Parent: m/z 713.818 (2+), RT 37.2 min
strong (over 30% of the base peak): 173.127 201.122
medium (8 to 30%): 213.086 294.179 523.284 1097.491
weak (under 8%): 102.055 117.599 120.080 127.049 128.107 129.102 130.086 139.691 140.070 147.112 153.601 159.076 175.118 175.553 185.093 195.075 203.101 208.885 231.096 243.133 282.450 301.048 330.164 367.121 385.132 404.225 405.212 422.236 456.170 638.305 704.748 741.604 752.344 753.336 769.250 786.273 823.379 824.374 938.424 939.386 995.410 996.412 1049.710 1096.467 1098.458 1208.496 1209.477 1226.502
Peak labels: 147.11 = y1 +K | 294.18 = y2 +F | 422.24 = y3 +Q | 523.28 = y4 +T | 638.31 = y5 +D | 753.34 = y6 +N[Deamidated] | 824.37 = y7 +A | 939.39 = y8 +D | 996.41 = y9 +G | 1226.50 = y11 +ET | 201.12 = b2 +SL | 330.16 = b3 +E | 129.10 = y1-H2O | 130.09 = y1-NH3 | 404.23 = y3-H2O | 405.21 = y3-NH3 | 1208.50 = y11-H2O | 1209.48 = y11-NH3 | 173.13 = a2 | 159.08 = int(TG) | 203.10 = int(ET-CO) | 213.09 = int(ET-H2O) | 231.10 = int(ET) | 243.13 = int(LE) | 102.06 = immonium E | 120.08 = immonium F
Peptide call: SLETGDAN[Deamidated]DTQFK (99%)
PTMs: deamidation on N8
Elemental formula: C59H91N15O26
Monoisotopic mass: 1425.6260 Da
Share of listed intensity explained: 76%
Backbone bonds with an ion: 11 of 12
Source protein: Putative Nitrite oxidoreductase, membrane subunit (NITMOv2_3624, A0A0K2GGE5)
Position in protein: 271-283
Organism: Nitrospira moscoviensis
Residues whose order the peaks leave open: S1-L2

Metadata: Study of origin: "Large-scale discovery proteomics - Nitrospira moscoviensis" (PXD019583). Sample origin: Nitrospira moscoviensis. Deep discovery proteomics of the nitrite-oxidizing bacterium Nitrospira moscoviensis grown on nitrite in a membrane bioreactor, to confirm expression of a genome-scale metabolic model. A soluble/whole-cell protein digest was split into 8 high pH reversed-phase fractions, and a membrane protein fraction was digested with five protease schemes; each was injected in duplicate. The sample: run type: fraction series; strain: M-1; genome: NZ_CP011801.1; material: cells; medium: NOB mineral salts medium with nitrite; setting: membrane bioreactor, steady state; extract: soluble protein fraction, high pH reversed-phase fractionated; fraction: high pH fraction 2. Proteolysis: trypsin. Instrument of acquisition: Q Exactive.